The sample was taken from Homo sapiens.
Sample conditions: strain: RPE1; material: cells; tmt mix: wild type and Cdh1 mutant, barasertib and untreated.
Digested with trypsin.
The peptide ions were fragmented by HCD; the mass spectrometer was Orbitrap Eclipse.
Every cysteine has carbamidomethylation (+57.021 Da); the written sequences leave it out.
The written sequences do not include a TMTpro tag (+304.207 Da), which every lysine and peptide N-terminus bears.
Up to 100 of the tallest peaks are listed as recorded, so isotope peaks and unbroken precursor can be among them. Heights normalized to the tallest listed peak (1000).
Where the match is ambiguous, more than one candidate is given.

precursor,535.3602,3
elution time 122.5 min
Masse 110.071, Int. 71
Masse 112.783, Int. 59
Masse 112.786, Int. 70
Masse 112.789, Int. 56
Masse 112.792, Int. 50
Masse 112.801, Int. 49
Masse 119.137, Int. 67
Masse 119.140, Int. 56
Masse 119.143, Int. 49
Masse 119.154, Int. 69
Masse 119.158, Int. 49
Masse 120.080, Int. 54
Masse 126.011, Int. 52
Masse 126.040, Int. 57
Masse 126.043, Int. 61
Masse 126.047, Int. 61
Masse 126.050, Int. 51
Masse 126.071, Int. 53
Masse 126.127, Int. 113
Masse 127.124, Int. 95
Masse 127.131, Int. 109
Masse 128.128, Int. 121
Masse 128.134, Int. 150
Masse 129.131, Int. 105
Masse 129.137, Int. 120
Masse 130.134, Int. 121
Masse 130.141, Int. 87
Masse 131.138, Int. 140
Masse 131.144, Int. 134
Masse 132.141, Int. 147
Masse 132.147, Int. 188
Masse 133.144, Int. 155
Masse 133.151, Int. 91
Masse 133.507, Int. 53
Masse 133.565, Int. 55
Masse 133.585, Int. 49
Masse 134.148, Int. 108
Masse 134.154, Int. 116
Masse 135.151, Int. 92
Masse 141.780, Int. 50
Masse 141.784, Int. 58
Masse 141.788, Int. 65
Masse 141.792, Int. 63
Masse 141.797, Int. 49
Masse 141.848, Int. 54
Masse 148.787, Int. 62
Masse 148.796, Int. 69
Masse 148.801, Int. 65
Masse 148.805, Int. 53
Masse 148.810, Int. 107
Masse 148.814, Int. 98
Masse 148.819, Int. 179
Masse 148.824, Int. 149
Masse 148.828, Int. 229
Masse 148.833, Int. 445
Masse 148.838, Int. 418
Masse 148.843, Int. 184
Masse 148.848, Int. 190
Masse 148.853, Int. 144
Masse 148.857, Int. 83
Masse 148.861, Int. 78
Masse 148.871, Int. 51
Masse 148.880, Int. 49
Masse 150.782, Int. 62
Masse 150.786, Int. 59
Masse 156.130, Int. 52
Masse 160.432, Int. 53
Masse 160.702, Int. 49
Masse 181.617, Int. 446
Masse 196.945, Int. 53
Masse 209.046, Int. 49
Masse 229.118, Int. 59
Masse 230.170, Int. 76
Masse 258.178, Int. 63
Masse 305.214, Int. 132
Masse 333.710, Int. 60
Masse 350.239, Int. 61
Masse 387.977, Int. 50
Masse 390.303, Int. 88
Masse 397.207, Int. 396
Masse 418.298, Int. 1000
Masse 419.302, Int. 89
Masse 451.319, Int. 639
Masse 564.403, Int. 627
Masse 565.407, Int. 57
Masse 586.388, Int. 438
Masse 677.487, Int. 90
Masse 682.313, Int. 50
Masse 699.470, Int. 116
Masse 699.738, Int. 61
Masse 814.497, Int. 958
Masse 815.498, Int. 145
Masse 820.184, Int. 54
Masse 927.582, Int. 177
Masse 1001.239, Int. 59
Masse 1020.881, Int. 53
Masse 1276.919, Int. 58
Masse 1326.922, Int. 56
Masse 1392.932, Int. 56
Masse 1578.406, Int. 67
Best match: IPALDLLIK
Match probability: 0.99
PTMs: only the fixed ones
Chemical formula: C64[13C]14H136N12[15N]4O18
Calculated mass: 1603.0570 Da
Explained intensity: 55%
Cleavages seen: 7 of 8
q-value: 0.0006
Protein: DNA-dependent protein kinase catalytic subunit (PRKDC, P78527)
Taxon: Homo sapiens
Neutral mass: 1603.059 Da
Fragment ions: reporter = 126.13, reporter = 127.12, reporter = 127.13, reporter = 128.13, reporter = 128.13, reporter = 129.13, reporter = 129.14, reporter = 130.13, reporter = 130.14, reporter = 131.14, reporter = 131.14, reporter = 132.14, reporter = 132.15, reporter = 133.14, reporter = 133.15, reporter = 134.15, reporter = 134.15, reporter = 135.15, whole tag = 305.21, a1 = 390.30, internal PALD = 397.21, b1 = 418.30, b1 13C = 419.30, y1 = 451.32, y2 = 564.40, y2 13C = 565.41, b3 = 586.39, y3 = 677.49, b4 = 699.47, b5 = 814.50, b5 13C = 815.50, b6 = 927.58